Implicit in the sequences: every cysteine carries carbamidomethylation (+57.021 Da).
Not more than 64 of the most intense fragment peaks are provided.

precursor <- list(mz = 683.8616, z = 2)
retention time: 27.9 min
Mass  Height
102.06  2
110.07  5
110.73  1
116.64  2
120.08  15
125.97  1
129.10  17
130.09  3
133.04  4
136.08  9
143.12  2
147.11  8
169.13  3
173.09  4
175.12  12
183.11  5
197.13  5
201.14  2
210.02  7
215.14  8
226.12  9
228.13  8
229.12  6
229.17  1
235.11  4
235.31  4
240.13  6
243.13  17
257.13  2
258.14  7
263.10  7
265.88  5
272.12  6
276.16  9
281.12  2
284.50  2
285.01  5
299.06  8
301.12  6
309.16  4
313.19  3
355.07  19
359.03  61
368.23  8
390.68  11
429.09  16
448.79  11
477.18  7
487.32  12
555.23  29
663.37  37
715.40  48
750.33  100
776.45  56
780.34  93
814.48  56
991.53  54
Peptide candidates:
- FDLNTLASTKEK [good, 95%]
Modifications: none
Mass error: -3.9 ppm
Matched intensity: 26%
Neutral mass: 1365.709 Da
Labelled peaks:
| m/z | ion |
|---|---|
| 147.11 | y1 +K |
| 276.16 | y2 +E |
| 663.37 | y6 |
| 776.45 | y7 +L |
| 991.53 | y9 +NT |
| 263.10 | b2 +FD |
| 129.10 | y1-18 |
| 130.09 | y1-17 |
| 258.14 | y2-18 |
| 235.11 | a2 |
| 102.06 | Imm-E |
| 120.08 | Imm-F |

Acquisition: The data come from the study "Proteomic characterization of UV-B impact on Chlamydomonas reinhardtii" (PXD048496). The sample derives from Chlamydomonas reinhardtii. The digestion used trypsin. Spectrometer: Q Exactive HF.